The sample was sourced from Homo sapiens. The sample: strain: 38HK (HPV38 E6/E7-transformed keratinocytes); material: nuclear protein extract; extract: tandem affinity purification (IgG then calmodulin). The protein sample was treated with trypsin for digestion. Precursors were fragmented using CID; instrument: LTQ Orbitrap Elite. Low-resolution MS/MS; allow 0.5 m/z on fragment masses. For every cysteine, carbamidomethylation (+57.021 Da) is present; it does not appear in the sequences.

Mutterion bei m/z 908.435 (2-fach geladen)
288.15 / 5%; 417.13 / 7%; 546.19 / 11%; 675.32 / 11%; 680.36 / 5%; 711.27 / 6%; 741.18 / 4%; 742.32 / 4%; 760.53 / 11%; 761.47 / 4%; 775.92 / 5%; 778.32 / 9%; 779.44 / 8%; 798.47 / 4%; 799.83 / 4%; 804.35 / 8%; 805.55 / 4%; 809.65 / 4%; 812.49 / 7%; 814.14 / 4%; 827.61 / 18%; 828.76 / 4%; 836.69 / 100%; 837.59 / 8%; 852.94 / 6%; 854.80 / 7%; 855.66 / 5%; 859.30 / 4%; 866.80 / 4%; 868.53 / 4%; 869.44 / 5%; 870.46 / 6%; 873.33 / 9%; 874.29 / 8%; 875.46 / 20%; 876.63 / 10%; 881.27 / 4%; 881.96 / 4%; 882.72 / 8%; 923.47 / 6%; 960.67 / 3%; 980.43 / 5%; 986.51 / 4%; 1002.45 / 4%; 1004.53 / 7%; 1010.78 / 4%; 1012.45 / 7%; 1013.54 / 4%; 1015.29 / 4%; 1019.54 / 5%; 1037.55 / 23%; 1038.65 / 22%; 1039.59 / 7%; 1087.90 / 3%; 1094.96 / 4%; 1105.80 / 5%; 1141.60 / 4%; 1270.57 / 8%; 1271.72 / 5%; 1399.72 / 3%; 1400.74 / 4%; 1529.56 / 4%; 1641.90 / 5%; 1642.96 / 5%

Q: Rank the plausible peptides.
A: NGDLLPTTEEAEELER, 0.90

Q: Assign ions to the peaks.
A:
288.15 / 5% [unknown]; 417.13 / 7% [y3]; 546.19 / 11% [y4]; 675.32 / 11% [y5]; 680.36 / 5% [unknown]; 711.27 / 6% [b7]; 741.18 / 4% [unknown]; 742.32 / 4% [unknown]; 760.53 / 11% [unknown]; 761.47 / 4% [unknown]; 775.92 / 5% [unknown]; 778.32 / 9% [unknown]; 779.44 / 8% [unknown]; 798.47 / 4% [unknown]; 799.83 / 4% [unknown]; 804.35 / 8% [unknown]; 805.55 / 4% [unknown]; 809.65 / 4% [unknown]; 812.49 / 7% [b8]; 814.14 / 4% [unknown]; 827.61 / 18% [unknown]; 828.76 / 4% [unknown]; 836.69 / 100% [unknown]; 837.59 / 8% [unknown]; 852.94 / 6% [unknown]; 854.80 / 7% [unknown]; 855.66 / 5% [unknown]; 859.30 / 4% [unknown]; 866.80 / 4% [unknown]; 868.53 / 4% [unknown]; 869.44 / 5% [unknown]; 870.46 / 6% [unknown]; 873.33 / 9% [unknown]; 874.29 / 8% [unknown]; 875.46 / 20% [y7]; 876.63 / 10% [y7 M+1]; 881.27 / 4% [unknown]; 881.96 / 4% [unknown]; 882.72 / 8% [unknown]; 923.47 / 6% [b9-H2O]; 960.67 / 3% [unknown]; 980.43 / 5% [unknown]; 986.51 / 4% [y8-H2O]; 1002.45 / 4% [unknown]; 1004.53 / 7% [y8]; 1010.78 / 4% [unknown]; 1012.45 / 7% [unknown]; 1013.54 / 4% [unknown]; 1015.29 / 4% [unknown]; 1019.54 / 5% [unknown]; 1037.55 / 23% [unknown]; 1038.65 / 22% [unknown]; 1039.59 / 7% [unknown]; 1087.90 / 3% [unknown]; 1094.96 / 4% [unknown]; 1105.80 / 5% [unknown]; 1141.60 / 4% [b11]; 1270.57 / 8% [b12]; 1271.72 / 5% [b12 M+1]; 1399.72 / 3% [unknown]; 1400.74 / 4% [unknown]; 1529.56 / 4% [unknown]; 1641.90 / 5% [b15]; 1642.96 / 5% [b15 M+1]

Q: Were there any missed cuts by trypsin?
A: No site was missed.